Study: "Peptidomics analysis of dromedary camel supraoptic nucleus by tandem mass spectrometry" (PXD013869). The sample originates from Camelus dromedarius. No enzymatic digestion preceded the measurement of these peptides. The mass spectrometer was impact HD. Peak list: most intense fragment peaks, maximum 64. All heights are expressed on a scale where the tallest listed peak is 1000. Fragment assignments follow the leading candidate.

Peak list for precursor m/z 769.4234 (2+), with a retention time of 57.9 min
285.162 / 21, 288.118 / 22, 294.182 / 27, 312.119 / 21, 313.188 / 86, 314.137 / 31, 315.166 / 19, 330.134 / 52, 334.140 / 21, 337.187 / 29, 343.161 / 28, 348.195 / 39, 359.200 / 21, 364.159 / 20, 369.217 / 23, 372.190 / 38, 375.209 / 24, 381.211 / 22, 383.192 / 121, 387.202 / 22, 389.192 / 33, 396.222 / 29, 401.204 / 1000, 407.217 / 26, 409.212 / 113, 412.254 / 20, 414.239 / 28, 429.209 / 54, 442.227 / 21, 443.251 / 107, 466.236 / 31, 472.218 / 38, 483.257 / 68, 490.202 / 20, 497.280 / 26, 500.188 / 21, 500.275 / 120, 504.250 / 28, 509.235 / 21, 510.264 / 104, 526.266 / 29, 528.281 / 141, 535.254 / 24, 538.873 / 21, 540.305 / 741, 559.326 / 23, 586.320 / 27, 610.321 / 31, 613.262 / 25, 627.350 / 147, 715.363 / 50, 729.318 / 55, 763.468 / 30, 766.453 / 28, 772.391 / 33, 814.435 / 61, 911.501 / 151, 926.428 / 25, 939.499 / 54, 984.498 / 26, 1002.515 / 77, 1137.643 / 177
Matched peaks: y4 (401.204), y5 (500.275), y9 (911.501), b3 (313.188), b4 (414.239), b5 (528.281), b6 (627.350), b11 (1137.643), y4-H2O (383.192), y10-NH3²⁺ (497.280), b4-H2O (396.222), b6-NH3 (610.321), int. VNT (315.166), int. VNTN (429.209)
Leading candidate: VVNTNVPRASVPDGL
Estimated probability: 0.99
PTMs: none; Monoisotopic mass: 1536.8260 Da; Precursor error: +4.1 ppm; Matched intensity: 47%; Cleavages seen: 6 of 14; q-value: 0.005; Protein match: Macrophage migration inhibitory factor (Cadr_000028313, A0A5N4C8Q5); Precursor neutral mass: 1536.832 Da; Residues whose order the peaks leave open: V1-N3, P7-S10, P12-L15